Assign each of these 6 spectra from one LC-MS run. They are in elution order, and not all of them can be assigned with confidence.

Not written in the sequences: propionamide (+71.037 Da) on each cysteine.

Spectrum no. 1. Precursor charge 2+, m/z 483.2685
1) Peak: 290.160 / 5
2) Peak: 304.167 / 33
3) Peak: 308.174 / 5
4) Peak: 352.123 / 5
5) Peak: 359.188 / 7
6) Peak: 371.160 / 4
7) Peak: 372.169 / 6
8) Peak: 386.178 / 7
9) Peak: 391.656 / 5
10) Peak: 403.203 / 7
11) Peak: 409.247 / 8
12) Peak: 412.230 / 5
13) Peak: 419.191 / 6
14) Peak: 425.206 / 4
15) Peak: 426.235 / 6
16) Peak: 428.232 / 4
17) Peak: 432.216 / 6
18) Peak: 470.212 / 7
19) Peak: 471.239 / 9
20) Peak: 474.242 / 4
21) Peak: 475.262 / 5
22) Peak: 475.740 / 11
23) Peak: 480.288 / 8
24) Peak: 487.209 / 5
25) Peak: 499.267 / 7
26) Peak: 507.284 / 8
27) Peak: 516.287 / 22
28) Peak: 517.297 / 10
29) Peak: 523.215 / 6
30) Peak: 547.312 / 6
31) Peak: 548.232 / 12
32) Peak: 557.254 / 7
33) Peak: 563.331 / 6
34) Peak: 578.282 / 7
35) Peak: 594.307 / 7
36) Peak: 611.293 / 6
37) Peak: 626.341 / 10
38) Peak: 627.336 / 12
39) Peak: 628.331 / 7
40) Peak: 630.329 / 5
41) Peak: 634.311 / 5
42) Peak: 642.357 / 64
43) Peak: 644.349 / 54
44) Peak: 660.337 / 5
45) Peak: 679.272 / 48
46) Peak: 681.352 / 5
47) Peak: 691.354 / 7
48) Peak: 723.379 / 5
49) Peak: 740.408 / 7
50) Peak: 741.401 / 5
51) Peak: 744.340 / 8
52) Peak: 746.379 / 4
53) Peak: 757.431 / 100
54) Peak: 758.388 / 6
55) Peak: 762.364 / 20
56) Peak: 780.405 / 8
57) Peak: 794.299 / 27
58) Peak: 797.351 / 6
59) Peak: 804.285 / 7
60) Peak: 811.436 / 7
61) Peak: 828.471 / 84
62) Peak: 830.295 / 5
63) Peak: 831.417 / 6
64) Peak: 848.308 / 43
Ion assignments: y(3)-17 (386.18) | y(3) (403.20) | y(4)-17 (499.27) | y(4) (516.29) | b(5) (563.33) | y(5) (644.35) | b(6)-17 (660.34) | y(6)-17 (740.41) | y(6) (757.43) | y(7)-17 (811.44) | y(7) (828.47)
Peptide: HALQLNNR 0.99
Chemical formula: C40H68N16O12
Calculated mass: 964.5203 Da
Matched intensity: 36%
Stretches of unproven order: N6-R8

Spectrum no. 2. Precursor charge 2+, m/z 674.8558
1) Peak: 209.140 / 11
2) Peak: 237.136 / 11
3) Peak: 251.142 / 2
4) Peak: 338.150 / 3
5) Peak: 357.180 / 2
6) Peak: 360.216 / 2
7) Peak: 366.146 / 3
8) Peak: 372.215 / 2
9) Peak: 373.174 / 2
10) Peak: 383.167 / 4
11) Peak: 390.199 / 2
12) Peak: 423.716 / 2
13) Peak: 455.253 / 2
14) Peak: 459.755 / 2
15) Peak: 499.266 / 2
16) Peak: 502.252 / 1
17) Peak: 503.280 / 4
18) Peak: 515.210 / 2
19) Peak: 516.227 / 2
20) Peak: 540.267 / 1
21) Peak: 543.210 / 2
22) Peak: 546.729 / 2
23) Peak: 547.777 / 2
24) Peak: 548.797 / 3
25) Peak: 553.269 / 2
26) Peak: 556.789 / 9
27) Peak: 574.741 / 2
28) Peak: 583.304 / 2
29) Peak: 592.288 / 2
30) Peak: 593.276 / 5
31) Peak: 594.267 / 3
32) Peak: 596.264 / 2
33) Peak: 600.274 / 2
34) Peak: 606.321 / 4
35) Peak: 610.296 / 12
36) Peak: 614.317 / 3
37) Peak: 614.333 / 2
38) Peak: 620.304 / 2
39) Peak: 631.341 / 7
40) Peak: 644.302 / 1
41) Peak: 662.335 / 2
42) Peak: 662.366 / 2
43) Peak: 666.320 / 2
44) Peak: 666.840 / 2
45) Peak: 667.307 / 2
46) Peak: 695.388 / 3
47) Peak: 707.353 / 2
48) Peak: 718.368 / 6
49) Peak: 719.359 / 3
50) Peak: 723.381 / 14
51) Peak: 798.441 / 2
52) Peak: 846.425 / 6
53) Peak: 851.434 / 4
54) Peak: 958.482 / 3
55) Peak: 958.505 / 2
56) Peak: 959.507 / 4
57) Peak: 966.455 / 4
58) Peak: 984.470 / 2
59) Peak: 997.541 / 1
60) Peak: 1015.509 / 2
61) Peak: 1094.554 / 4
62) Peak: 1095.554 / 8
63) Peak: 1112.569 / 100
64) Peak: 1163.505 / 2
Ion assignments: a(2) (209.14) | b(2) (237.14) | internal-IQN(deam) (357.18) | y(3)-17 (373.17) | internal-PGGGN (383.17) | y(3) (390.20) | b(9)^2 (423.72) | y(4) (503.28) | y(11)^2 (556.79) | y(12)^2 (606.32) | y(5)-17 (614.32) | y(5) (631.34) | b(8) (718.37) | b(9) (846.43) | y(9) (958.51) | b(10) (959.51) | y(10) (1015.51) | y(11)-17 (1095.55) | y(11) (1112.57)
Peptide: HVPGGGNVQIQN(deam)K 0.90; alternatively HVPGGGNVQIQ(deam)NK 0.05
Chemical formula: C57H93N19O19
Calculated mass: 1347.6895 Da
Matched intensity: 61%
Stretches of unproven order: G5-V8, Q11-K13

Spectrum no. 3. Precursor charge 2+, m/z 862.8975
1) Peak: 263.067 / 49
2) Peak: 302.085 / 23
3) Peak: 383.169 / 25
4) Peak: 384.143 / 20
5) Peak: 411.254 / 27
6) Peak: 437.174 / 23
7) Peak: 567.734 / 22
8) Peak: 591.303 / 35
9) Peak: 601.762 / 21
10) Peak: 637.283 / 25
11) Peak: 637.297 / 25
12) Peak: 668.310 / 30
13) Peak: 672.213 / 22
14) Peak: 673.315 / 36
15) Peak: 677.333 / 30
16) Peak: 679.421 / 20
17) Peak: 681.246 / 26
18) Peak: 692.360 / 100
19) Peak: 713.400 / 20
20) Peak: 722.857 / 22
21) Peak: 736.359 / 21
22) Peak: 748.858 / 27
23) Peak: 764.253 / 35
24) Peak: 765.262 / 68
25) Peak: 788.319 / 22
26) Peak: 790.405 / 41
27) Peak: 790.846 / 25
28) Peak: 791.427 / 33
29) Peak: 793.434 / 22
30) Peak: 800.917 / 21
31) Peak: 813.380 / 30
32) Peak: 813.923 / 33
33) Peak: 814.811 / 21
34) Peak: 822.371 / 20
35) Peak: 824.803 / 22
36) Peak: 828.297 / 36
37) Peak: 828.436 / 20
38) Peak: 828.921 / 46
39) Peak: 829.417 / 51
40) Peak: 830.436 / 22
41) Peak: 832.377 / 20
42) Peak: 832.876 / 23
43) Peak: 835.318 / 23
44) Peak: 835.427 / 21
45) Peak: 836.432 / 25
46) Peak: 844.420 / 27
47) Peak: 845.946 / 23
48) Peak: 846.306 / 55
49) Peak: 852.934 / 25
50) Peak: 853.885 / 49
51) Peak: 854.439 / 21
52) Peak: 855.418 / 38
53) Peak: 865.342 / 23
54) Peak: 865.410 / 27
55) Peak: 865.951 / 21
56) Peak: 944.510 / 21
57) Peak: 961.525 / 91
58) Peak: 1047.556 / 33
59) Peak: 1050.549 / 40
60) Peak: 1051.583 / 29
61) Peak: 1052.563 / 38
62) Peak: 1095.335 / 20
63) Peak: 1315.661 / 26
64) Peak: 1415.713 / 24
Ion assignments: b(2) (263.07) | y(6) (591.30) | y(7) (692.36) | y(14)-18^2 (722.86) | b(6) (764.25) | y(8) (791.43) | b(7)-17 (846.31) | p-18^2 (853.89) | y(10)-17 (944.51) | y(10) (961.53) | y(13)-18 (1315.66)
Peptide: M(ox)DENE(-h2o)FVAVTSTNAAK 0.20; alternatively M(ox)DE(-h2o)NEFVAVTSTNAAK 0.15; alternatively something unlisted 0.65

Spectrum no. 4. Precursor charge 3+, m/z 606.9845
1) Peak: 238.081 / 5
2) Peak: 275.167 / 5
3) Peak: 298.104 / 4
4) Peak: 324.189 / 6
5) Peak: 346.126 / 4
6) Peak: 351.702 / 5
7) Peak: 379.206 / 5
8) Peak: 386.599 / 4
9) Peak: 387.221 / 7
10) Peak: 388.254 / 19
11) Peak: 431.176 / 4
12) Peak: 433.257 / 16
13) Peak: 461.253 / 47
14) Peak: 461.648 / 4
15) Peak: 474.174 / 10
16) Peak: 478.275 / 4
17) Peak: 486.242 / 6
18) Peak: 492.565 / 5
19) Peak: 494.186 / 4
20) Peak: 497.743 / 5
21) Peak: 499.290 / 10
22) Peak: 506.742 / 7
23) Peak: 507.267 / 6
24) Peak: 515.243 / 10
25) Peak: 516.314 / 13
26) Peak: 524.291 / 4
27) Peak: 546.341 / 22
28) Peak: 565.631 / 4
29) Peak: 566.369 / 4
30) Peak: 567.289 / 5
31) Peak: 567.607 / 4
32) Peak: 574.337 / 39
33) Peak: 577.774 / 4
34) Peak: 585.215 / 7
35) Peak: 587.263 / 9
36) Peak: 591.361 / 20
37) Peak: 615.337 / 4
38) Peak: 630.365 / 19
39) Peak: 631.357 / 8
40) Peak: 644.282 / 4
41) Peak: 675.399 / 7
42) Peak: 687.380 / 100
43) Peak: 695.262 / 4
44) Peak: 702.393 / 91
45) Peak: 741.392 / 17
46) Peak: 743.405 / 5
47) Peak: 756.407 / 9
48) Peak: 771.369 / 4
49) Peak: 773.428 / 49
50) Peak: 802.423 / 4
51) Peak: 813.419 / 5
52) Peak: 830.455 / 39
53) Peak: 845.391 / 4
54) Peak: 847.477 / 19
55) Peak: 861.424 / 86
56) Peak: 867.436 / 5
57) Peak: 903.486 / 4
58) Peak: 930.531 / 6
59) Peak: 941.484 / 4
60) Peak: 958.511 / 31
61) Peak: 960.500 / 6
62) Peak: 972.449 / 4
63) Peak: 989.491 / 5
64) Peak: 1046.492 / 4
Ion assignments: y(3) (275.17) | b(3) (324.19) | b(6)^2 (351.70) | internal-HIQ (379.21) | b(7)^2 (387.22) | y(4) (388.25) | a(4) (433.26) | b(4) (461.25) | internal-QCGN (474.17) | internal-VHIQ (478.28) | y(5)-17 (499.29) | y(10)-17^2 (515.24) | y(5) (516.31) | a(5) (546.34) | b(5) (574.34) | y(6) (630.37) | y(7) (687.38) | b(6) (702.39) | b(7)-17 (756.41) | b(7) (773.43) | b(8)-17 (813.42) | b(8) (830.46) | y(8) (861.42) | b(9)-17 (941.48) | b(9) (958.51) | y(9)-17 (972.45) | y(9) (989.49) | y(10) (1046.49)
Peptide: E(-h2o)IVHIQAGQCGNQIGAK 0.40; alternatively E(-h2o)IVHLQAGQCGNQIGAK 0.40; alternatively something unlisted 0.20

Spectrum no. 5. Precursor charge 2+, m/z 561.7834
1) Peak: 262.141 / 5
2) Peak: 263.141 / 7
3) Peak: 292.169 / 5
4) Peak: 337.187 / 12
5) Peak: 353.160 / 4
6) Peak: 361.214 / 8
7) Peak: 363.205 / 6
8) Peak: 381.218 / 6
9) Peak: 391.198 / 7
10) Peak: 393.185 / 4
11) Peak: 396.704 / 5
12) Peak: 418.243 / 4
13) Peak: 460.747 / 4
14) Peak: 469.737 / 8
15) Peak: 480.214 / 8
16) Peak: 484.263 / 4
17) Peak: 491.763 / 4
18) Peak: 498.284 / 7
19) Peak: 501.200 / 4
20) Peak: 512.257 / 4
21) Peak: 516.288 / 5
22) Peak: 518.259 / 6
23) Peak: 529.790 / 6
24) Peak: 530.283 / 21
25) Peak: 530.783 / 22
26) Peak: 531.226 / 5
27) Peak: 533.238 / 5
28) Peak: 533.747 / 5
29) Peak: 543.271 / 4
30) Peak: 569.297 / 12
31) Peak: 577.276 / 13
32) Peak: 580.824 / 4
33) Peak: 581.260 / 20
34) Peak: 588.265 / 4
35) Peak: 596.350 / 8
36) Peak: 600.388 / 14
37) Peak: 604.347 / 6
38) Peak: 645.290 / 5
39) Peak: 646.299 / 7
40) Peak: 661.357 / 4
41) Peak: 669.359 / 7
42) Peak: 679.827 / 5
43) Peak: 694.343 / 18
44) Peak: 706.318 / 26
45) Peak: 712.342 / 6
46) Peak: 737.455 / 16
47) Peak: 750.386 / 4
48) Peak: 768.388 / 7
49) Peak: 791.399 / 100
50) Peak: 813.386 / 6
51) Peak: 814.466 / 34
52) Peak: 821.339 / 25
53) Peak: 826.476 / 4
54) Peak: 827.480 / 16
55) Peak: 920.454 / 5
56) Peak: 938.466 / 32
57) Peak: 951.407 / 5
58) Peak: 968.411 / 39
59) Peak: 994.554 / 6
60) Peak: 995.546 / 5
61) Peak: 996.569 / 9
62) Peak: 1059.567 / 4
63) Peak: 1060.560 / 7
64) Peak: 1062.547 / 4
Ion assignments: y(2) (262.14) | y(3) (393.19) | y(8)^2 (469.74) | y(4) (480.21) | y(9)^2 (518.26) | y(5) (581.26) | internal-PLTSMD (645.29) | y(6) (694.34) | y(7) (791.40) | y(8)-18 (920.45) | y(8) (938.47)
Peptide: SPFPLTSMDK 0.99
Chemical formula: C50H79N11O16S
Calculated mass: 1121.5427 Da
Matched intensity: 31%
Stretches of unproven order: D9-K10

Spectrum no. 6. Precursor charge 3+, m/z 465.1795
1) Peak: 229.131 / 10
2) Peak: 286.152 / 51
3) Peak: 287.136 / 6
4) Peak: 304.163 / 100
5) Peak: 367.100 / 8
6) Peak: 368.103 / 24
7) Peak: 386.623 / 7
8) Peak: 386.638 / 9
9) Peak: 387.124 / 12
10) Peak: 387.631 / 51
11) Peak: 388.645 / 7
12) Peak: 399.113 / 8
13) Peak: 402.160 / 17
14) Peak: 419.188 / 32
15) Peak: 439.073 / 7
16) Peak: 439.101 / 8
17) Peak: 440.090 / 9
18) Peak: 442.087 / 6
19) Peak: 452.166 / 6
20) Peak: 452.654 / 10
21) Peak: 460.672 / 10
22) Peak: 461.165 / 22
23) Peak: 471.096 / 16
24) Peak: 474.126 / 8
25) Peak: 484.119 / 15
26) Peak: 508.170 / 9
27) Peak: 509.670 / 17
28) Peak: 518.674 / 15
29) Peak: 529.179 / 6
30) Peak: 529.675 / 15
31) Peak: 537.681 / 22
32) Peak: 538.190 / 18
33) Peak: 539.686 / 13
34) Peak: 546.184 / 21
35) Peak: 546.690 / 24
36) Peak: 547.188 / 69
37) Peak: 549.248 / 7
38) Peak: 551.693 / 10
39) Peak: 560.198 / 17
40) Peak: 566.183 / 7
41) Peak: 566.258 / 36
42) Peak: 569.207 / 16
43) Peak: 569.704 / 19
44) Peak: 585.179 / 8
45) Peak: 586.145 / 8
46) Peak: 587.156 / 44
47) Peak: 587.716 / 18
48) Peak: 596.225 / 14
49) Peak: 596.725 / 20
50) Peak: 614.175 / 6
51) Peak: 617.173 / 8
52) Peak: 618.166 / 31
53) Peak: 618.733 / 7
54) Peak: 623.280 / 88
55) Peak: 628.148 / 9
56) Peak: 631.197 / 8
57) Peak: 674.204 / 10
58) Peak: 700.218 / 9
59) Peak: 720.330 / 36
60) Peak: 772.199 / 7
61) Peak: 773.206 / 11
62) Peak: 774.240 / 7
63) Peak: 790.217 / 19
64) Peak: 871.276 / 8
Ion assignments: y(2)-18 (286.15) | y(2)-17 (287.14) | y(2) (304.16) | y(3)-17 (402.16) | y(3) (419.19) | y(4) (566.26) | y(5) (623.28) | b(6) (674.20) | y(6) (720.33)
Peptide: GTVTDFPGFDER plus an iron(III) ion in place of three protons (+52.911 Da), site not determined 0.40; alternatively something unlisted 0.60

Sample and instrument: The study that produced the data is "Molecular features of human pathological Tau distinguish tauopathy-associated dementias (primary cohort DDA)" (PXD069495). The biological material was derived from Homo sapiens. The sample: material: cerebral cortex; clinical group: Alzheimer disease; extract: sarkosyl-insoluble fraction. The protein sample was treated with trypsin for digestion. Mass spectrometer: timsTOF Pro.